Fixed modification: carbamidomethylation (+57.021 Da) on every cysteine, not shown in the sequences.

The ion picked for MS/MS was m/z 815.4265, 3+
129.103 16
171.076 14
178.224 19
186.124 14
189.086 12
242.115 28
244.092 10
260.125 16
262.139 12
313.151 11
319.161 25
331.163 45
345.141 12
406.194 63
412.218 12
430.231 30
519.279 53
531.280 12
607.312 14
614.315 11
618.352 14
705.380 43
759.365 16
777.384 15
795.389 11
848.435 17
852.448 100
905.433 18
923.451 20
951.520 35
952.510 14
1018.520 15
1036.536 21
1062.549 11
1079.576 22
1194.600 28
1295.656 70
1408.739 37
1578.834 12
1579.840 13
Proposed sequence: STAAVTTYAGIITDQVFSVLSGKD
Probability: 99%
Alternatives: -
Monoisotopic mass: 2443.2482 Da
Matched intensity: 90%
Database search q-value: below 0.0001
Measured neutral mass: 2443.258 Da
Residues the ladder does not order: S1-T2, T7-Y8, K23-D24
Fragment assignments:
171.08,b2-H2O
186.12,int. GK
189.09,b2
242.12,b3-H2O
244.09,int. DQ
260.13,b3
262.14,y2
313.15,b4-H2O
319.16,y3
331.16,b4
345.14,int. TDQ
406.19,y4
412.22,b5-H2O
430.23,b5
519.28,y5
531.28,b6
614.32,b7-H2O
618.35,y6
705.38,y7
777.38,b8-H2O
795.39,b8
852.45,y8
905.43,b10-H2O
923.45,b10
951.52,y9
1018.52,b11-H2O
1036.54,b11
1062.55,y10-NH3
1079.58,y10
1194.60,y11
1295.66,y12
1408.74,y13
1578.83,y15
1579.84,y15 iso1

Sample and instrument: The protease here was trypsin. Fragment spectra were generated by HCD and measured on Orbitrap Fusion Lumos.